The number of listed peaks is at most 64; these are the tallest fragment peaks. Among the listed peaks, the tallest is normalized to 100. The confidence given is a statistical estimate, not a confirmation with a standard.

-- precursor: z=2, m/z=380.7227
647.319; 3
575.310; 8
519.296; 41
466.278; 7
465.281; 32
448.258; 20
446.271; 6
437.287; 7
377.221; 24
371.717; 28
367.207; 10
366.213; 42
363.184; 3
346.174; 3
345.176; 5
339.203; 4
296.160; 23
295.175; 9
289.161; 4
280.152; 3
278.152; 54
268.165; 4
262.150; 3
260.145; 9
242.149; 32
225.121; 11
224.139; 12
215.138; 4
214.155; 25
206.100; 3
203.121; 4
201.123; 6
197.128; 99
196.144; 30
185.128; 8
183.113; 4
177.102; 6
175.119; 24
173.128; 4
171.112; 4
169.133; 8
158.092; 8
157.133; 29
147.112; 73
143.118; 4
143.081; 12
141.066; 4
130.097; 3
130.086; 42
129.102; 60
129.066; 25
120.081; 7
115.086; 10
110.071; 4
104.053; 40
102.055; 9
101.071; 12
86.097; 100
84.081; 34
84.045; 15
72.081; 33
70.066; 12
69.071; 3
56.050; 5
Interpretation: QIAAVMK
Chance of being right: 0.99
Modified residues: none | Chemical formula: C33H61N9O9S | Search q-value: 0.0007 | Protein: Aspartate aminotransferase, cytoplasmic (Got1, P13221) | Location: 208-214 | Species: Rattus norvegicus | Precursor neutral mass: 759.431 Da
Matched peaks:
647.319; 3 "unknown"
575.310; 8 "unknown"
519.296; 41 "y5"
466.278; 7 "unknown"
465.281; 32 "b5-H2O"
448.258; 20 "y4"
446.271; 6 "unknown"
437.287; 7 "unknown"
377.221; 24 "y3"
371.717; 28 "prec-H2O 2+"
367.207; 10 "unknown"
366.213; 42 "b4-H2O"
363.184; 3 "unknown"
346.174; 3 "unknown"
345.176; 5 "unknown"
339.203; 4 "unknown"
296.160; 23 "b3-NH3"
295.175; 9 "b3-H2O"
289.161; 4 "unknown"
280.152; 3 "unknown"
278.152; 54 "y2"
268.165; 4 "unknown"
262.150; 3 "unknown"
260.145; 9 "unknown"
242.149; 32 "b2"
225.121; 11 "b2-NH3"
224.139; 12 "b2-H2O"
215.138; 4 "unknown"
214.155; 25 "a2"
206.100; 3 "unknown"
203.121; 4 "unknown"
201.123; 6 "unknown"
197.128; 99 "unknown"
196.144; 30 "unknown"
185.128; 8 "int(IA)"
183.113; 4 "unknown"
177.102; 6 "unknown"
175.119; 24 "unknown"
173.128; 4 "unknown"
171.112; 4 "int(AV)"
169.133; 8 "unknown"
158.092; 8 "unknown"
157.133; 29 "int(IA-CO)"
147.112; 73 "y1"
143.118; 4 "int(AV-CO)"
143.081; 12 "int(AA)"
141.066; 4 "unknown"
130.097; 3 "unknown"
130.086; 42 "y1-NH3"
129.102; 60 "y1-H2O"
129.066; 25 "unknown"
120.081; 7 "unknown"
115.086; 10 "int(AA-CO)"
110.071; 4 "unknown"
104.053; 40 "M immonium"
102.055; 9 "unknown"
101.071; 12 "a1"
86.097; 100 "L/I immonium"
84.081; 34 "K-NH3 immonium"
84.045; 15 "Q-NH3 immonium"
72.081; 33 "V immonium"
70.066; 12 "unknown"
69.071; 3 "unknown"
56.050; 5 "unknown"

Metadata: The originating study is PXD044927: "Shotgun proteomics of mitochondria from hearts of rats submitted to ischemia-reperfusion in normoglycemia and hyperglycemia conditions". Species sampled: Rattus norvegicus. Experimental condition: material: cardiac mitochondria; treatment: ex vivo ischemia-reperfusion; medium: hyperglycemic Krebs-Henseleit buffer. Enzyme: trypsin. Instrument for these spectra: Q Exactive HF.